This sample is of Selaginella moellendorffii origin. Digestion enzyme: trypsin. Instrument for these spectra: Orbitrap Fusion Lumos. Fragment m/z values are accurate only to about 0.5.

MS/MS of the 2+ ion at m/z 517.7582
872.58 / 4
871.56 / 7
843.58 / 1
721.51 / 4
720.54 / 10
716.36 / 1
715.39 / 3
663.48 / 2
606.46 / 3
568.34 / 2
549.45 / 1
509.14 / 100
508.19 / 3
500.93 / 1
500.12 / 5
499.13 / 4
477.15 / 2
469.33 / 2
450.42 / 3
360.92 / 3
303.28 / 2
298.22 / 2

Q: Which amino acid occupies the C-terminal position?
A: That is lysine (K).

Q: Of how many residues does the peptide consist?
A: 10 residues in total.

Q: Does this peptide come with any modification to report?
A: Yes. The peptide carries the following: oxidation on M7.

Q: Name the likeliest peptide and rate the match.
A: QWGGGVM(+15.99)GVK
Estimated probability: 99%
Also possible: n/a

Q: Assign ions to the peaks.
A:
  298.22 b2-NH3
  303.28 y3
  360.92 y8^2
  450.42 y4
  469.33 b5-NH3
  509.14 parent-H2O^2
  549.45 y5
  568.34 b6-NH3
  606.46 y6
  663.48 y7
  715.39 b7-NH3
  716.36 b7-NH3 isotope
  720.54 y8
  721.51 y8 isotope
  871.56 b9-NH3
  872.58 b9-NH3 isotope

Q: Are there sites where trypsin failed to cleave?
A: No site was missed.

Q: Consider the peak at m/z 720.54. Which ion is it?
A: m/z 720.54: y8, the last 8 residues (GGGVMGVK), charge 1+.

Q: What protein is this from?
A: 60S ribosomal protein L7a (SELMODRAFT_270906, D8RK12), residues 232 to 241; the same sequence is also encoded elsewhere (other genes: 1).